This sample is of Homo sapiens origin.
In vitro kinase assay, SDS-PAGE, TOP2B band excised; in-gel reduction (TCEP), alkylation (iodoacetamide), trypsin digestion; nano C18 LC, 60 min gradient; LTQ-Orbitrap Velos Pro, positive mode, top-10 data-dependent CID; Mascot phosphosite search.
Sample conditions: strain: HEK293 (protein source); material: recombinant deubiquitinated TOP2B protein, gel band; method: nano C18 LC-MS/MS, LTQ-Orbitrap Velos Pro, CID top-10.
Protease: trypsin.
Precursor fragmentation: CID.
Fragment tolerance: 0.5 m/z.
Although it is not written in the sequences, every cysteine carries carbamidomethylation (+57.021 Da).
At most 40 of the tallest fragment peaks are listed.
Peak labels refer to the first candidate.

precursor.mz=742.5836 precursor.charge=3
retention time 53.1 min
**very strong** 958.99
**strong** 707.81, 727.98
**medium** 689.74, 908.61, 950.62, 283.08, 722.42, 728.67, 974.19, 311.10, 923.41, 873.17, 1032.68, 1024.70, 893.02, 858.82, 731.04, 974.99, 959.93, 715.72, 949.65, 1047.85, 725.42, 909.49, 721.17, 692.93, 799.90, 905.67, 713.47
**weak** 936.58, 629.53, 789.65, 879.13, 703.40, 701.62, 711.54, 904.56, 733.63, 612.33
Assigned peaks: b2 +YF (311.10) | b6 (713.47) | b14²⁺ (873.17) | b15²⁺ +A (908.61) | b16²⁺ +M (974.19) | y5-NH3 (612.33) | a2 (283.08)
Candidate: YFAESDEEEDDVDFAMFN with an iron(III) ion in place of three protons (+52.911 Da) (unlocalised)
Confidence: about even, 40%
Observed mass: 2224.729 Da